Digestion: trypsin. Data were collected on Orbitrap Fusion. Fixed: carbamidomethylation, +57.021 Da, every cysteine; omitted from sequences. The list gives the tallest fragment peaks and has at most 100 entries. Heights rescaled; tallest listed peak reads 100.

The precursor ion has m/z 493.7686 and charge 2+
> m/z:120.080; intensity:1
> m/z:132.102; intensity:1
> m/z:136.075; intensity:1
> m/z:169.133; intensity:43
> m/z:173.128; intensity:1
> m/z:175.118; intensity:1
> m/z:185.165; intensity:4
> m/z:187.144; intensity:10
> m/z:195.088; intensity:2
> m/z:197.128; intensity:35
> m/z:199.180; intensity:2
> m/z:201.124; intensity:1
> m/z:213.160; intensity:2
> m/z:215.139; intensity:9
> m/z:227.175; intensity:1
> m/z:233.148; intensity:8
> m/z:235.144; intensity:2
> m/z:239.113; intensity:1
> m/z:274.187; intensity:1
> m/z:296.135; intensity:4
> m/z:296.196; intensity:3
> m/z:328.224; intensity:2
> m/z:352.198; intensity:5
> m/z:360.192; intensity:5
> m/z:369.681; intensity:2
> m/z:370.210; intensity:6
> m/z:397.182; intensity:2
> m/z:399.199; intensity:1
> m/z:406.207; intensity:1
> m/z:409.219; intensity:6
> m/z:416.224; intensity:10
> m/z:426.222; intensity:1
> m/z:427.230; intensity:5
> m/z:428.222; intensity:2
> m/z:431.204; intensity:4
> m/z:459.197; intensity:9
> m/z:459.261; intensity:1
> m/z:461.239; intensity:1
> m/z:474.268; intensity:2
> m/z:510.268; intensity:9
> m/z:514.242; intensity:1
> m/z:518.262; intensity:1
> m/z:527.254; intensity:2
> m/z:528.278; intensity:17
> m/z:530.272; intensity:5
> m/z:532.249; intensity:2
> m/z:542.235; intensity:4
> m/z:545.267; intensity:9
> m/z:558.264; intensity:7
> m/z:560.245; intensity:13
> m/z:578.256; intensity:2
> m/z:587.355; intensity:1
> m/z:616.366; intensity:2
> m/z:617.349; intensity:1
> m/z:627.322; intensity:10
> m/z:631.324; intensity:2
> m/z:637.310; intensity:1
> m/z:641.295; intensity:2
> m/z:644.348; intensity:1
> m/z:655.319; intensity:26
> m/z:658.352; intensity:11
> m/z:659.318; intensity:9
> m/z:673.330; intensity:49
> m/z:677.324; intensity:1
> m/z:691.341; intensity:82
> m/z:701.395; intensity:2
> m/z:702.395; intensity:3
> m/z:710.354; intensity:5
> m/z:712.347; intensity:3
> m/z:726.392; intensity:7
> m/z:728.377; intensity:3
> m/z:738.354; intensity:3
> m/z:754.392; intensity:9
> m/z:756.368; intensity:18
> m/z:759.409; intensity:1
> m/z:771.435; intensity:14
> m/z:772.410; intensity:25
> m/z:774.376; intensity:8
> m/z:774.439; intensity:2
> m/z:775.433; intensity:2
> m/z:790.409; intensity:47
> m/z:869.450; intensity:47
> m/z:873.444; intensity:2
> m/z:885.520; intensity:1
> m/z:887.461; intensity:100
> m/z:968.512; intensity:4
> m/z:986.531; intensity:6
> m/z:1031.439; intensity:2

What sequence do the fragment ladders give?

Precursor m/z 493.7686, charge 2+, neutral mass 985.523 Da.

y ladder from the C-terminus, baseline water + proton = 19.018:
y1 132.102: +113.084 = L/I
y2 233.148: +101.046 = T
y3 370.210: +137.062 = H
y4 427.230: +57.020 = G
y5 528.278: +101.048 = T
y6 691.341: +163.063 = Y
y7 790.409: +99.068 = V
y8 887.461: +97.052 = P
Step from the final y ion to the whole peptide (MH+): 99.07 = V

Take a proton (1.007) as the start and read the b series from the N-terminus:
b2 197.128: +196.121 = a gap that could be P + V
b3 296.196: +99.068 = V
b4 459.261: +163.065 = Y
b 754.392: +295.131 = a gap of unknown composition
Delta mass, final b ion to full peptide (MH+ minus water): 214.13 = a gap that could be L/I + T

For the matched peptide, VPVYTGHTL, the calculated mass is 985.523 Da. The ladders do not distinguish L from I.

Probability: 99%
Ion assignments:
132.102,y1
233.148,y2
370.210,y3
427.230,y4
528.278,y5
691.341,y6
790.409,y7
887.461,y8
197.128,b2
296.196,b3
459.261,b4
754.392,b7
428.222,b8 2+
215.139,y2-H2O
352.198,y3-H2O
409.219,y4-H2O
510.268,y5-H2O
673.330,y6-H2O
869.450,y8-H2O
169.133,a2
726.392,a7
986.531,parent
195.088,internal GH
239.113,internal HT
296.135,internal TGH
360.192,internal PVY
397.182,internal TGHT
459.197,internal YTGH
461.239,internal PVYT
518.262,internal PVYTG
655.319,internal PVYTGH
136.075,imm(Y)